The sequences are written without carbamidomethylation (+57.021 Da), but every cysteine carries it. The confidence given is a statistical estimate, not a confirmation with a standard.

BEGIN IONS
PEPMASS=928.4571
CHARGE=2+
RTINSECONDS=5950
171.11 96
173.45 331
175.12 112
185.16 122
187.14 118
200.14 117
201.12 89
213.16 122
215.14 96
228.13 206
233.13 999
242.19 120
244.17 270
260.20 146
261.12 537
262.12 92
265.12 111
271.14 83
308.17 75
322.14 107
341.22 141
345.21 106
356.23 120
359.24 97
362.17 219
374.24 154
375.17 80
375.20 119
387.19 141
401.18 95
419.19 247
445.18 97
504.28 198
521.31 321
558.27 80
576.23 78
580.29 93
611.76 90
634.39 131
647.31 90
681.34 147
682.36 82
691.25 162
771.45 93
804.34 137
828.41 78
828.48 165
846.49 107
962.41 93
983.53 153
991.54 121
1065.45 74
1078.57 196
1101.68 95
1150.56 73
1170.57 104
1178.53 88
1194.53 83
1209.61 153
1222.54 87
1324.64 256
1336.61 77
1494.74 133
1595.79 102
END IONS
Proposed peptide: PYTGIDMSYGHIFNIK [99%]
Mods: none | Formula: C86H126N20O24S | Precursor mass error: +1.2 ppm | Backbone bonds with an ion: 13 of 15 | Species: Fusobacterium nucleatum | Precursor neutral mass: 1854.900 Da
Annotation: int. GI (171.11); int. NI-CO (200.14); int. NI (228.13); a2 (233.13); y2-H2O (242.19); y2 (260.20); b2 (261.12); int. FN (262.12); int. YT (265.12); int. GHI (308.17); int. YTG (322.14); y3-H2O (356.23); b3 (362.17); y3 (374.24); int. IFN (375.20); int. TGID (387.19); b4-H2O (401.18); b4 (419.19); int. SYGH (445.18); y4-NH3 (504.28); y4 (521.31); b11²⁺ (611.76); y5 (634.39); b6 (647.31); y6 (771.45); y7 (828.48); y8 (991.54); y9 (1078.57); y10 (1209.61); y11 (1324.64); y13 (1494.74); y14 (1595.79)

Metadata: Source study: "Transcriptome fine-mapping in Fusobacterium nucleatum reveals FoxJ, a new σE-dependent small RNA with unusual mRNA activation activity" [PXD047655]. The sample was taken from Fusobacterium nucleatum subsp. nucleatum ATCC 23726. Conditions of this sample: strain: ATCC 23726; material: cells; genome: NZ_CP028109.1. Peptides were generated by digestion with trypsin. Instrument: Orbitrap Fusion (fragmentation by HCD).